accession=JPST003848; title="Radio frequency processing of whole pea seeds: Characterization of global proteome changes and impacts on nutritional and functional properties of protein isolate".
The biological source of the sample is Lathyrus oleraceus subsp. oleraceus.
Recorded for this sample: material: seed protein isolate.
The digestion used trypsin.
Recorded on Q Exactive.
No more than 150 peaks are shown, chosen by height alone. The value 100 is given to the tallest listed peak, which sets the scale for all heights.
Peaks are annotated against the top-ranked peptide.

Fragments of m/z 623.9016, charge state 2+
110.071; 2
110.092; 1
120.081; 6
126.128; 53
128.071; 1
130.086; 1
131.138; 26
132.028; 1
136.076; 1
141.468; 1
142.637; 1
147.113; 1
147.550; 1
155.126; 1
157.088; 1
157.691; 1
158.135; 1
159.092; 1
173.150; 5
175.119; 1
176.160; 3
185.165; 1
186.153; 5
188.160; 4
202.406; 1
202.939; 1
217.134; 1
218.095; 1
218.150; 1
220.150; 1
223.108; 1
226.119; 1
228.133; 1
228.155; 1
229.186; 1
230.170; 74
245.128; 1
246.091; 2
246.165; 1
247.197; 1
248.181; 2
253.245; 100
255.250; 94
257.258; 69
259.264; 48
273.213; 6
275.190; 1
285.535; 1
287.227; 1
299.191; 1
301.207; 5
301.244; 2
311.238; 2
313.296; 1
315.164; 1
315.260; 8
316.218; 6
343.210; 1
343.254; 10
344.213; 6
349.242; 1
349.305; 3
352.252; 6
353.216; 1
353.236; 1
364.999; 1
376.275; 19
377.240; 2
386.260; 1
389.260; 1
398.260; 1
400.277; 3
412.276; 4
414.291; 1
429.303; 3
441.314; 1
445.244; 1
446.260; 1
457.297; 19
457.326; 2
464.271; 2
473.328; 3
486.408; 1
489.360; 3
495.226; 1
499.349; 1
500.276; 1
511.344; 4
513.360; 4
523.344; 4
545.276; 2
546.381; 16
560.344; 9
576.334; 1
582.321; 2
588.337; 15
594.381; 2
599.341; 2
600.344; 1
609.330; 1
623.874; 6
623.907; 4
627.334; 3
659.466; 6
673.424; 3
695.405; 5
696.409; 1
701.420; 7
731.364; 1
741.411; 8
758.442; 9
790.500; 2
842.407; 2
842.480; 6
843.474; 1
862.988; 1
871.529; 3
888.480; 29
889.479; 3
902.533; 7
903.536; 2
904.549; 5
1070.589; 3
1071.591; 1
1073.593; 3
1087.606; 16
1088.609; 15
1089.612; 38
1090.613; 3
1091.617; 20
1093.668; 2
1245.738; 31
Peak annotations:
376.275 → y1 +K[+229.1629]
489.360 → y2 +I
546.381 → y3 +G
659.466 → y4 +I
790.500 → y5 +M
904.549 → y6 +N
343.254 → b1 +[+229.1629]-L
457.297 → b2 +N
588.337 → b3 +M
701.420 → b4 +I
758.442 → b5 +G
871.529 → b6 +I
741.411 → b5-NH3
315.260 → a1
429.303 → a2
560.344 → a3
673.424 → a4
230.170 → intact tag
126.128 → reporter ion
131.138 → reporter ion
Match: [+229.1629]-LNMIGIK[+229.1629] (prob. 99%)
PTMs: a TMT 6/10/11-plex tag on the N-terminus and a TMT 6/10/11-plex tag on K7
Molecular formula: C51[13C]8H105N11[15N]2O13S
Calculated mass: 1245.7885 Da
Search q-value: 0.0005
From protein: T-complex protein 1 subunit eta (KIW84_020727, A0A9D4YAC2)
Residues: 195-201